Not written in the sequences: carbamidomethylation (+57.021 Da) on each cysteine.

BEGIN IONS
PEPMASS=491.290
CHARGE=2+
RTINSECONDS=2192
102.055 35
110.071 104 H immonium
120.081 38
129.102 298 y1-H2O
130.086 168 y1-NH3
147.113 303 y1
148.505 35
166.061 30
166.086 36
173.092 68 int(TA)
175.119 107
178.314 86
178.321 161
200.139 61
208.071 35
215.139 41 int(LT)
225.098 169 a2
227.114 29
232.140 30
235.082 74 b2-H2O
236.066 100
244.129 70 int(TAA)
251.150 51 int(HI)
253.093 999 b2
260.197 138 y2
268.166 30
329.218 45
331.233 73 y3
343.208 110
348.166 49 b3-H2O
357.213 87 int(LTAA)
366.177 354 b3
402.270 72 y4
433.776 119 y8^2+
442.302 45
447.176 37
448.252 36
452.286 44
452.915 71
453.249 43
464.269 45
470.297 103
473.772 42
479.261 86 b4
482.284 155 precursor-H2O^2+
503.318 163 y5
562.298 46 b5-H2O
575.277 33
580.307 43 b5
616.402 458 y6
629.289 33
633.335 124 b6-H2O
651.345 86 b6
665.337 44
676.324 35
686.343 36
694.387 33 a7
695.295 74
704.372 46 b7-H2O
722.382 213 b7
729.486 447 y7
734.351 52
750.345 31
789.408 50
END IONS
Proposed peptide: DHILTAALK
Confidence in the match: near certain
Mods: none; Theoretical neutral mass: 980.5655 Da; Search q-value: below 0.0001; Observed mass: 980.565 Da; Residues the ladder does not order: none

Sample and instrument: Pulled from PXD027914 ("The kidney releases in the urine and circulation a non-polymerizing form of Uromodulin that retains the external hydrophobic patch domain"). Conditions of this sample: organism: Homo sapiens; method: Orbitrap Fusion Lumos, trypsin digest, EThcD. Protein cleavage by trypsin. The experiment used HCD for fragmentation.